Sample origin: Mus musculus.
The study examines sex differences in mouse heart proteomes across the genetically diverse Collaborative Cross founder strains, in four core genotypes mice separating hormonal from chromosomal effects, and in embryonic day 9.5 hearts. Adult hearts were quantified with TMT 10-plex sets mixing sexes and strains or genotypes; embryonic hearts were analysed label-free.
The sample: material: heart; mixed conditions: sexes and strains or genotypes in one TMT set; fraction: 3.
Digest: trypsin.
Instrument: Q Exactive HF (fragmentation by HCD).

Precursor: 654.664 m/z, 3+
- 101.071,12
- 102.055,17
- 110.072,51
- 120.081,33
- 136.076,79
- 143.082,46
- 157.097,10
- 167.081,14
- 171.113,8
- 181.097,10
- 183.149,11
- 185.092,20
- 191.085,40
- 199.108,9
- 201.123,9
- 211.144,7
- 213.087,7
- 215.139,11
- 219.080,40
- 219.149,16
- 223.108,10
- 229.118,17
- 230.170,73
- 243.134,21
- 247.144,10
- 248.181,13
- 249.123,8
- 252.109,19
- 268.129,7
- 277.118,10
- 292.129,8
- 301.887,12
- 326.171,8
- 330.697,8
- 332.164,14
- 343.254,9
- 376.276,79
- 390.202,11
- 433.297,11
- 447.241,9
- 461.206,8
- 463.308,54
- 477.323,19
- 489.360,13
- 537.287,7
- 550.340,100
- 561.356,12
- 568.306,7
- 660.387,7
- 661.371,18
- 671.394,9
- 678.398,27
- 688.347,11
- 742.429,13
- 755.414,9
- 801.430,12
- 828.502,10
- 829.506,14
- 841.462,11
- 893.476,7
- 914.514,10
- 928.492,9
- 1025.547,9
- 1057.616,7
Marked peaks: y1 (376.276), y2 (463.308), y3 (550.340), y4 (678.398), y5 (841.462), y6 (928.492), y7 (1025.547), b2 (219.080), b3 (332.164), b4 (461.206), y4-18 (660.387), y4-17 (661.371), y4-18^2 (330.697), a2 (191.085), internal PS-28 (157.097), internal PS-18 (167.081), internal TP-28 (171.113), internal TP-18 (181.097), internal PS (185.092), internal TP (199.108), internal VE-28 (201.123), internal LE-28 (215.139), internal FV-28 (219.149), internal VE (229.118), internal LE (243.134), internal FV (247.144), internal EF-28 (249.123), internal EF (277.118), internal YQ (292.129), internal LEF (390.202), imm. Q (101.071), imm. E (102.055), imm. F (120.081), imm. Y (136.076), cleaved tag (230.170)
Peptide matches: {"SMLEFVETPSYQSSK[TMT6plex]": "99%"}
PTMs: a TMT 6/10/11-plex tag on K15
Matched intensity: 69%
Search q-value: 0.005
From protein: Nebulette (Nebl, Q0II04)
Taxon: Mus musculus
Observed mass: 1960.970 Da
Order not shown by the fragments: S1-M2, F5-T8